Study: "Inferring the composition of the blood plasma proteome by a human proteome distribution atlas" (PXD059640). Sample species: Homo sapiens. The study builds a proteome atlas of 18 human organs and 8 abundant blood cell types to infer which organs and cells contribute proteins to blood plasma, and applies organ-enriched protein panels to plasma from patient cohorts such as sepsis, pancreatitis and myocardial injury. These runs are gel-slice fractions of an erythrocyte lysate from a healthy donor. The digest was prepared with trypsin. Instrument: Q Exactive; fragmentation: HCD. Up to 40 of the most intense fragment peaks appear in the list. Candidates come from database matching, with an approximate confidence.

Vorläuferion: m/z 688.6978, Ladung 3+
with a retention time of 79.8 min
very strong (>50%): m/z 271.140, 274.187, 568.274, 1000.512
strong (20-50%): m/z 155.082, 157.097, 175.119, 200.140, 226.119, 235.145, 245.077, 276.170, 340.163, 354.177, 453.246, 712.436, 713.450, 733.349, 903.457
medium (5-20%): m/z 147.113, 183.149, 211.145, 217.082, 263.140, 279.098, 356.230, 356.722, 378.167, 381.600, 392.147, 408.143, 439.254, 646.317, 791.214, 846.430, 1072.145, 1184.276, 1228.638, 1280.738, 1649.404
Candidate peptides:
  GVNLPGAQVDLPGLSEQDVR, very strong
Molecular formula: C88H146N26O31
Monoisotopic mass: 2063.0647 Da
Matched intensity: 64%
Bond coverage: 9 of 19
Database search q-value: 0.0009
Precursor neutral mass: 2063.072 Da
What each peak is: y1 +R at 175.119, y2 +V at 274.187, y5 +EQD at 646.317, y6 +S at 733.349, y7 +L at 846.430, y8 +G at 903.457, y9 +P at 1000.512, b2 +GV at 157.097, b3 +N at 271.140, internal PG at 155.082, internal LP-CO at 183.149, internal LP at 211.145, internal SE at 217.082, internal PGA at 226.119, internal PGAQ at 354.177, internal PGAQV at 453.246, internal PGAQVD at 568.274